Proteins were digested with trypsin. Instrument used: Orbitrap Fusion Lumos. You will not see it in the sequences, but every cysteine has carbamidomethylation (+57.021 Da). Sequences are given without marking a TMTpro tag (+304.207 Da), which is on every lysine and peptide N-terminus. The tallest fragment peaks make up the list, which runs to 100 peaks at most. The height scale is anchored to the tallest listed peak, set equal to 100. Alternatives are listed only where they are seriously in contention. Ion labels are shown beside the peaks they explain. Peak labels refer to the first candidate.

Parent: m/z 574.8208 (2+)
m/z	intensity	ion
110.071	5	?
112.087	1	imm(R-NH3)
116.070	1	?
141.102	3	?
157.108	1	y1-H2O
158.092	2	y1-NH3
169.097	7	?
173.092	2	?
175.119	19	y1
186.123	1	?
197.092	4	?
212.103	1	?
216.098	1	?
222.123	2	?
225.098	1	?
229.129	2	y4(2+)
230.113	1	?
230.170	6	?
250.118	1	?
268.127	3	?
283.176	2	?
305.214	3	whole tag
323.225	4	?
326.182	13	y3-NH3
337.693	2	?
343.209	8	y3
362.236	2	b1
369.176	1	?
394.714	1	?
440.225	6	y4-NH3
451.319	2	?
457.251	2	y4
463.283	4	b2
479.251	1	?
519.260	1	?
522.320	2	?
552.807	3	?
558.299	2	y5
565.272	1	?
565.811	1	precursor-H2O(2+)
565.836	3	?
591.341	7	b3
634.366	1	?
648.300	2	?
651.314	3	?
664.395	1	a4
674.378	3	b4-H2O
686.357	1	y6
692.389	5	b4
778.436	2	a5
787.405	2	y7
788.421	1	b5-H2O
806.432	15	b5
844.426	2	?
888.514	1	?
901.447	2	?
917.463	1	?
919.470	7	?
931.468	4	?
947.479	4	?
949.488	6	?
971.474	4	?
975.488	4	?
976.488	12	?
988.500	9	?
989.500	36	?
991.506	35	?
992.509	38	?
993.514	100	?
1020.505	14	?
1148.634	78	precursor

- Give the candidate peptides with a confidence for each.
  #1 GTQTNPAR [99%]